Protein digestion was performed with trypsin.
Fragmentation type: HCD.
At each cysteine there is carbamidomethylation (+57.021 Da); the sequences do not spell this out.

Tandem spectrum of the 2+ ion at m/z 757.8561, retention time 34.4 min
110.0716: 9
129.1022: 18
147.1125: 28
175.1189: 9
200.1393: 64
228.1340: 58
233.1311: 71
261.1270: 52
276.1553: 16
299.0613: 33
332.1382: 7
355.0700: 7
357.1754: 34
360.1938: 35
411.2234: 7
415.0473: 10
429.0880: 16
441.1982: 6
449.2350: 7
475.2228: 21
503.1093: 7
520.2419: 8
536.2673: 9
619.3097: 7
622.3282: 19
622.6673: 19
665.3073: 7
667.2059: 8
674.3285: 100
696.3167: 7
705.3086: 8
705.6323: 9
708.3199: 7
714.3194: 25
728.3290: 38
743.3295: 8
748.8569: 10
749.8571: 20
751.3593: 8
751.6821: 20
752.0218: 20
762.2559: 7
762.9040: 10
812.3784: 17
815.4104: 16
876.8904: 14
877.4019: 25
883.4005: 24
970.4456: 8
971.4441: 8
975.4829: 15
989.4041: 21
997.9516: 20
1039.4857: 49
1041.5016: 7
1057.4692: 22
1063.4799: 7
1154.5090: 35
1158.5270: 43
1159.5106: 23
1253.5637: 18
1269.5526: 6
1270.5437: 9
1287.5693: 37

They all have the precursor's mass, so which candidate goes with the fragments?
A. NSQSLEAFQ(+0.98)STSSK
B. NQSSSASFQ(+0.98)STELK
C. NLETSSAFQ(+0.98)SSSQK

(C)

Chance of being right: 95%
Interpreted peaks:
129.10 → y1-H2O+
147.11 → y1+
200.14 → a2+
228.13 → b2+
357.18 → b3+
441.20 → b4-NH3+
449.24 → y4+
520.24 → y10-H2O++
536.27 → y5+
665.31 → y6+
812.38 → y7+
970.45 → y9+
971.44 → y9+ 13C
1057.47 → y10+
1158.53 → y11+
1269.55 → y12-H2O+
1270.54 → y12-NH3+
1287.57 → y12+